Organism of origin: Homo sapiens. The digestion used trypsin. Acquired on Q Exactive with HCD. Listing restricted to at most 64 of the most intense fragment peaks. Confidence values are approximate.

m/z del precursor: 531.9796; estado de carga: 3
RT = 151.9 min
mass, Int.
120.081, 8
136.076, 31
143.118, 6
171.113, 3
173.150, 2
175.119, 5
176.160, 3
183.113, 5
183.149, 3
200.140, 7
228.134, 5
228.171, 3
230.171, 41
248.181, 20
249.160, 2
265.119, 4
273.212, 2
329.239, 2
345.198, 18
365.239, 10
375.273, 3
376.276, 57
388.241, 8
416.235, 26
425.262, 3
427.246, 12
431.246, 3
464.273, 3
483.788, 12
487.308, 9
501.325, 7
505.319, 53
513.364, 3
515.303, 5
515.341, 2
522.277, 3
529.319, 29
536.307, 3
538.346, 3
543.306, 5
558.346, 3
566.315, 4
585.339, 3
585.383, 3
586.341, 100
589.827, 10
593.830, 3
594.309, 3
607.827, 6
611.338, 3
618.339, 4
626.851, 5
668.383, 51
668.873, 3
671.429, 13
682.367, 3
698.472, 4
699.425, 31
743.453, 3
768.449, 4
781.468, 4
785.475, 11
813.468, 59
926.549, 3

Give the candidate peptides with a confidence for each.
[TMT6plex]-DALGLNIYEK[TMT6plex] - 0.99

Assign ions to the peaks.
Imm-Y 136.076, internal LG-CO 143.118, internal LG 171.113, internal LN-CO 200.140, internal LN 228.134, intact tag 230.171, b1 345.198, y1 376.276, a2 388.241, b2 416.235, y2-H2O 487.308, a3 501.325, y2 505.319, b3 529.319, a4 558.346, b4 586.341, y3 668.383, a5 671.429, b5 699.425, y4 781.468, a6 785.475, b6 813.468, b7 926.549